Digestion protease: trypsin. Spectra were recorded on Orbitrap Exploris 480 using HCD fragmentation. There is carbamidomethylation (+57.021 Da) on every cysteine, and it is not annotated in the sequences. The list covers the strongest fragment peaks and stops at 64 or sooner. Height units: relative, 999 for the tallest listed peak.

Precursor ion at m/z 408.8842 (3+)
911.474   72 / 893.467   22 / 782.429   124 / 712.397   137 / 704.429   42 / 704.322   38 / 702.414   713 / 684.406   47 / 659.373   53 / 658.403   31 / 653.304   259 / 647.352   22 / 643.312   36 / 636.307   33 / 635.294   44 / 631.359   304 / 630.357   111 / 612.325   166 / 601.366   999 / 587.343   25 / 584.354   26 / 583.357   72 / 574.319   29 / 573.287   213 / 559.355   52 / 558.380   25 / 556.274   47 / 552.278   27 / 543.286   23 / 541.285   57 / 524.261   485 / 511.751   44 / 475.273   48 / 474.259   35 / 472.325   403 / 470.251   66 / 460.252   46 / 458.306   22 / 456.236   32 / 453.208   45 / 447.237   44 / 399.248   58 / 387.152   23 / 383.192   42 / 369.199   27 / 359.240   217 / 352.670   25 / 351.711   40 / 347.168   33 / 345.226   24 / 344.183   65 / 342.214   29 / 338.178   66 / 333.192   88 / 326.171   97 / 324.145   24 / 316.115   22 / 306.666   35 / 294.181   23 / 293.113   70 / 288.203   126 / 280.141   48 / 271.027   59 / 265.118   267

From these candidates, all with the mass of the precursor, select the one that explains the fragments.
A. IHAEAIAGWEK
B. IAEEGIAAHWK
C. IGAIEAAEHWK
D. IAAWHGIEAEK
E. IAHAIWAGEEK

Answer: B

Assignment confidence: 99%
Peak assignments:
y(5)++ 306.666
y(2) 333.192
y(8)-H2O++ 447.237
y(8)++ 456.236
y(3) 470.251
y(9)-H2O++ 511.751
y(4)-NH3 524.261
y(4) 541.285
y(10)++ 556.274
y(5) 612.325
y(7) 782.429
y(8)-H2O 893.467
y(8) 911.474